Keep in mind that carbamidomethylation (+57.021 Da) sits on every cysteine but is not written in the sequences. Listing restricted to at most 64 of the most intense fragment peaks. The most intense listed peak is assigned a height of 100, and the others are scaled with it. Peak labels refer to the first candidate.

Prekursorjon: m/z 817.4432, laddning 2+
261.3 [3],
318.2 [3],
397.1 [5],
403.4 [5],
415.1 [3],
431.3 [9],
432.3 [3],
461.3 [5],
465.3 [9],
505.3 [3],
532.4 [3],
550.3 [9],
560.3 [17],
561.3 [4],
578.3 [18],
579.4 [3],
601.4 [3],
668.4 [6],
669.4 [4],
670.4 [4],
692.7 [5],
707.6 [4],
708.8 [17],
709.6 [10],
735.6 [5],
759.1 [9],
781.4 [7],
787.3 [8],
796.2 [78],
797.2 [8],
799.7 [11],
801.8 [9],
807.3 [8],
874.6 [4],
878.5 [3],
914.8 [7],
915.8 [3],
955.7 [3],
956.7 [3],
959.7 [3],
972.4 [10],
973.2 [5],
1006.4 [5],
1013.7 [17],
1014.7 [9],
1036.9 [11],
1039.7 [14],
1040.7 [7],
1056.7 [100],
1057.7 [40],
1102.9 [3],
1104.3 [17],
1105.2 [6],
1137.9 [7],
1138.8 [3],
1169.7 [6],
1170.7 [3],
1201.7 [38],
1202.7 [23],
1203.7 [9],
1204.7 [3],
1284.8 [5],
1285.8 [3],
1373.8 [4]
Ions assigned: y2 +NK = 261.3, y8 = 959.7, y9 +P = 1056.7, y10 +I = 1169.7, y11 +D = 1284.8, y12^2 +V = 692.7, b4 = 465.3, b5 +I = 578.3, b12 = 1373.8, y9-NH3 = 1039.7, a5 = 550.3, y5 or b5-H2O = 560.3, b5 iso1 = 579.4, y9-NH3 iso1 = 1040.7, y9 iso1 = 1057.7, y10 iso1 = 1170.7, y11 iso1 = 1285.8
Leading candidate: YSVDIPLDK(+43.01)TVVNK, probability 50%; or YSVDIPLDKTVVNK(+43.01), probability 15%
The site of the modification is ambiguous.
Measured neutral mass: 1632.872 Da

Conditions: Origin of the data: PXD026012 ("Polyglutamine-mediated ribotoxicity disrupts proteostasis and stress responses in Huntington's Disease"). The study covers Homo sapiens and Mus musculus. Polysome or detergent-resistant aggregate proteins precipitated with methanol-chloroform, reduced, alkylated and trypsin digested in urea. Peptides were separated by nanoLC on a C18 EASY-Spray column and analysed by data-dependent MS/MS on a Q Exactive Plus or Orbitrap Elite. Experimental condition: method: CID, ion trap MS/MS peak list (MaxQuant). Digestion protease: trypsin. Low-resolution MS/MS; allow 0.5 m/z on fragment masses.